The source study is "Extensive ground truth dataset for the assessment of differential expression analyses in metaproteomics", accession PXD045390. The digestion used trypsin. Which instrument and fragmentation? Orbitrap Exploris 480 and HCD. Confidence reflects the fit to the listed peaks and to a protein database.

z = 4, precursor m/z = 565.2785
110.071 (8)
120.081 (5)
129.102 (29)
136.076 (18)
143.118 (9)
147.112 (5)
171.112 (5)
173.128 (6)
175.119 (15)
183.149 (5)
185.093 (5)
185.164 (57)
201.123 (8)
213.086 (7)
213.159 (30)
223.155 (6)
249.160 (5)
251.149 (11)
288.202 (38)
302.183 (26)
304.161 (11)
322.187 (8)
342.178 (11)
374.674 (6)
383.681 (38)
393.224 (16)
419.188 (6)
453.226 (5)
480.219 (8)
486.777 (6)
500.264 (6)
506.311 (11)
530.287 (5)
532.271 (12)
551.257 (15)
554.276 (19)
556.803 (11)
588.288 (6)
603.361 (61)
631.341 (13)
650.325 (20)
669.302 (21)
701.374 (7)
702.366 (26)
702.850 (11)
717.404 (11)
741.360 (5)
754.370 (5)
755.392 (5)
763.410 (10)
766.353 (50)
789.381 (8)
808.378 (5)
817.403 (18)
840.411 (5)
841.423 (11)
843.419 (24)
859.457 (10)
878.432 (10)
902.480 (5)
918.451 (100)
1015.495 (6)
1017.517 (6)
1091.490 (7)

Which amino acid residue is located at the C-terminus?
R (arginine).

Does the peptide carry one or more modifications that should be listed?
Modifications to report: none.

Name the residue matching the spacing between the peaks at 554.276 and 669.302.
Gap: 115.026 | Match: aspartate (D) | Residue mass: 115.027

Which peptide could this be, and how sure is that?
{"HLNDAVLDKEGGATAPDTFMR": 0.99}

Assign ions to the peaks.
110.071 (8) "Imm-H"
120.081 (5) "Imm-F"
129.102 (29) "?"
136.076 (18) "?"
143.118 (9) "?"
147.112 (5) "?"
171.112 (5) "?"
173.128 (6) "?"
175.119 (15) "y1"
183.149 (5) "?"
185.093 (5) "?"
185.164 (57) "?"
201.123 (8) "?"
213.086 (7) "?"
213.159 (30) "?"
223.155 (6) "a2"
249.160 (5) "?"
251.149 (11) "b2"
288.202 (38) "?"
302.183 (26) "?"
304.161 (11) "?"
322.187 (8) "?"
342.178 (11) "?"
374.674 (6) "y6-H2O 2+"
383.681 (38) "y6 2+"
393.224 (16) "?"
419.188 (6) "?"
453.226 (5) "y3"
480.219 (8) "b4"
486.777 (6) "?"
500.264 (6) "?"
506.311 (11) "?"
530.287 (5) "?"
532.271 (12) "?"
551.257 (15) "b5"
554.276 (19) "y4"
556.803 (11) "?"
588.288 (6) "b11-NH3 2+"
603.361 (61) "?"
631.341 (13) "?"
650.325 (20) "b6"
669.302 (21) "y5"
701.374 (7) "?"
702.366 (26) "?"
702.850 (11) "?"
717.404 (11) "?"
741.360 (5) "?"
754.370 (5) "?"
755.392 (5) "?"
763.410 (10) "b7"
766.353 (50) "y6"
789.381 (8) "?"
808.378 (5) "?"
817.403 (18) "?"
840.411 (5) "?"
841.423 (11) "?"
843.419 (24) "?"
859.457 (10) "?"
878.432 (10) "b8"
902.480 (5) "?"
918.451 (100) "?"
1015.495 (6) "?"
1017.517 (6) "?"
1091.490 (7) "?"
Looks chimeric with: VKYEGPDSTNPLAFR (3+, m/z 565.29): y2 322.19, y3 393.22, y4 506.31, y5 603.36, y6 717.40, b7 789.38